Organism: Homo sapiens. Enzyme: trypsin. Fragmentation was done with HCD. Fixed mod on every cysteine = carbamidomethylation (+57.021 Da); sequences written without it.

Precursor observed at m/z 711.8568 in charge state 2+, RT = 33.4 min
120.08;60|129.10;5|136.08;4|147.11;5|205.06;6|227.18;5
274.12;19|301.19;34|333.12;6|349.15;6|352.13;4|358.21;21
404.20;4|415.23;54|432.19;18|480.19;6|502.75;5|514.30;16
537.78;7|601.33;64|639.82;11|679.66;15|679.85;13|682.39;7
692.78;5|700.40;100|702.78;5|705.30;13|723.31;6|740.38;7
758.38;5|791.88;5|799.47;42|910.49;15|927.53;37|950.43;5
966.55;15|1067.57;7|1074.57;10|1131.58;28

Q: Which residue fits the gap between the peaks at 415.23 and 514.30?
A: The difference is 99.07, which corresponds to valine (V), residue mass 99.07.

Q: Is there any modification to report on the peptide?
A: Yes, list oxidation on M5.

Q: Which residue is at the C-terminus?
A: That is lysine (K).

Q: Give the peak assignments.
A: 147.11 [y1 +K], 301.19 [y3 +PG], 358.21 [y4 +G], 415.23 [y5 +G], 514.30 [y6 +V], 601.33 [y7 +S], 700.40 [y8 +V], 799.47 [y9 +V], 927.53 [y10 +Q], 1074.57 [y11 +M[Oxidation]], 537.78 [y11++], 1131.58 [y12 +G], 639.82 [y13++ +F], 349.15 [b4], 723.31 [b7 +M[Oxidation]QV], 129.10 [y1-H2O], 682.39 [y8-H2O], 910.49 [y10-NH3], 274.12 [b3-H2O], 432.19 [b5-CH4SO], 705.30 [b7-H2O], 758.38 [b8-CH4SO], 679.85 [precursor-CH4SO++], 205.06 [int. GM[Oxidation]], 333.12 [int. GM[Oxidation]Q], 352.13 [int. FGM[Oxidation]], 480.19 [int. FGM[Oxidation]Q], 120.08 [imm(F)]

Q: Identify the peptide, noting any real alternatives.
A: GSFGM[Oxidation]QVVSVGGPGK
Estimated probability: 99%
Runners-up: none found

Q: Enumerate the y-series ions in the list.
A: y1, y3, y4, y5, y6, y7, y8, y9, y10, y11, y12 and y13.

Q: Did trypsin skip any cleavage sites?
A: No.

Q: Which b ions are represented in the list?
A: b4 and b7.

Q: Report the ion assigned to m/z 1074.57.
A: Ion: y11. m/z: 1074.57. Corresponds to the last 11 residues (MQVVSVGGPGK), charge 1+.